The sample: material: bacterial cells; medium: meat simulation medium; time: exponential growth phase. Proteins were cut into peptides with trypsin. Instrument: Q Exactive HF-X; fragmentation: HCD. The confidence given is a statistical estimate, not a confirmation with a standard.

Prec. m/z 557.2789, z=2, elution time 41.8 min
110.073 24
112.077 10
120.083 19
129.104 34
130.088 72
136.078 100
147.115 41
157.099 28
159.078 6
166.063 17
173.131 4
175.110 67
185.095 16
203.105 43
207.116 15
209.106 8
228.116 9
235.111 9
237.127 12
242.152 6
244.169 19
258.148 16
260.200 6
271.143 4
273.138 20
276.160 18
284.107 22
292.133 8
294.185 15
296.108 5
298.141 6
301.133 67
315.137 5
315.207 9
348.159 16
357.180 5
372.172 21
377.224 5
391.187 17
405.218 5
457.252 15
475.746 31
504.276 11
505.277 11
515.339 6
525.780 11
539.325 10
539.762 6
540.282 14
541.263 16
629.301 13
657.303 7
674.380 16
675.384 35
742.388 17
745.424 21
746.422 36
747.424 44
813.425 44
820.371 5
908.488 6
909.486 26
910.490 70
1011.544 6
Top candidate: YHAIGDYFK [99%]
Formula: C54H72N12O14
Monoisotopic mass: 1112.5291 Da
Share of listed intensity explained: 43%
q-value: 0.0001
From protein: Aspartokinase (C122C_0616, A0A9Q3SWE8)
Residues: 76-84
Observed mass: 1112.543 Da
Peak labels: H immonium = 110.073, F immonium = 120.083, y1-H2O = 129.104, y1-NH3 = 130.088, Y immonium = 136.078, y1 = 147.115, internal AIG = 242.152, a2 = 273.138, y2 = 294.185, b2 = 301.133, internal AIGD = 357.180, b3 = 372.172, y3 = 457.252, y8^2+ = 475.746, y5 = 629.301, b6 = 657.303, y6 = 742.388, y7 = 813.425, b7 = 820.371
Likely co-fragmented peptide: TTYAGLIDEK, charge 2, m/z 555.80; its peaks: b2 = 203.105, y2 = 276.160, y3 = 391.187, y4 = 504.276, y6 = 674.380, y7 = 745.424, y8 = 908.488